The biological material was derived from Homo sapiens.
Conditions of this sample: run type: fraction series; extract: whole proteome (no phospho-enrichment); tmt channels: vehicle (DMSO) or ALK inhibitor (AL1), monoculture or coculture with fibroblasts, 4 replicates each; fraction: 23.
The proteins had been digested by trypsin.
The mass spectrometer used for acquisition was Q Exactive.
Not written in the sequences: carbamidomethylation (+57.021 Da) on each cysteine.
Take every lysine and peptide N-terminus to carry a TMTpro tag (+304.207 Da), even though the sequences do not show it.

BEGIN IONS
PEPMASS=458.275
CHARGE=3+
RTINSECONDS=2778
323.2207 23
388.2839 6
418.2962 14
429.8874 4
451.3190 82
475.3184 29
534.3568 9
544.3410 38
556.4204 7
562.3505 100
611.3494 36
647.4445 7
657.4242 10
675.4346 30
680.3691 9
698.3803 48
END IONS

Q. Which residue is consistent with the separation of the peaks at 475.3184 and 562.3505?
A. Delta = 87.0321; match: serine (S) (residue mass 87.0320).

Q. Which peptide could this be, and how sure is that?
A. LGSISCK
Confidence in the match: 0.99

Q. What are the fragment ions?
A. 418.30 b1 | 451.32 y1 | 475.32 b2 | 534.36 a3 | 544.34 b3-H2O | 562.35 b3 | 611.35 y2 | 657.42 b4-H2O | 675.43 b4 | 680.37 y3-H2O | 698.38 y3

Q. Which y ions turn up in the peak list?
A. y1, y2 and y3.

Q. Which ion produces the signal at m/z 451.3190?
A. Ion: y1. m/z: 451.3190. Corresponds to the last residue (K), charge 1+.

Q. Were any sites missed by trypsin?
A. No missed cleavages.